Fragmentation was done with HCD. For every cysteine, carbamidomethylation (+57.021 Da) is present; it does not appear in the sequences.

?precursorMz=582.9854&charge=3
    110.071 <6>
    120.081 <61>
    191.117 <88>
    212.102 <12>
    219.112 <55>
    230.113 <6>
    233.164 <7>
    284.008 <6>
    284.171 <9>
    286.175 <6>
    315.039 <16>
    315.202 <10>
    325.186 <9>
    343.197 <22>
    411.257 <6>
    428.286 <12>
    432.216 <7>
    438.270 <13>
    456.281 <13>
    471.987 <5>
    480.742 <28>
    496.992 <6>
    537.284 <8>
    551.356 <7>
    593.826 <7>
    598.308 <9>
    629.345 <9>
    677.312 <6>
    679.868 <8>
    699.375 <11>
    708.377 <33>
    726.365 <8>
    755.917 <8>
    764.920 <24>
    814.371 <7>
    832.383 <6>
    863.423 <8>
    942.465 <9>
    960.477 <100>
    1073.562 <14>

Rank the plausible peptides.
AFLGTALLPHQWQHK (confidence 99%)

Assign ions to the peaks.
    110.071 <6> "imm. H"
    120.081 <61> "imm. F"
    191.117 <88> "a2"
    212.102 <12> "GTA-H2O internal"
    219.112 <55> "b2"
    230.113 <6> "GTA internal"
    233.164 <7> "?"
    284.008 <6> "?"
    284.171 <9> "y2"
    286.175 <6> "TAL internal"
    315.039 <16> "?"
    315.202 <10> "?"
    325.186 <9> "?"
    343.197 <22> "LGTA internal"
    411.257 <6> "?"
    428.286 <12> "?"
    432.216 <7> "y6^2"
    438.270 <13> "?"
    456.281 <13> "?"
    471.987 <5> "?"
    480.742 <28> "y7^2"
    496.992 <6> "?"
    537.284 <8> "y8^2"
    551.356 <7> "?"
    593.826 <7> "y9^2"
    598.308 <9> "y4"
    629.345 <9> "y10^2"
    677.312 <6> "PHQWQ internal"
    679.868 <8> "y11^2"
    699.375 <11> "y12-H2O^2"
    708.377 <33> "y12^2"
    726.365 <8> "y5"
    755.917 <8> "y13-H2O^2"
    764.920 <24> "y13^2"
    814.371 <7> "PHQWQH internal"
    832.383 <6> "?"
    863.423 <8> "y6"
    942.465 <9> "?"
    960.477 <100> "y7"
    1073.562 <14> "y8"

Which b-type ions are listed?
b2.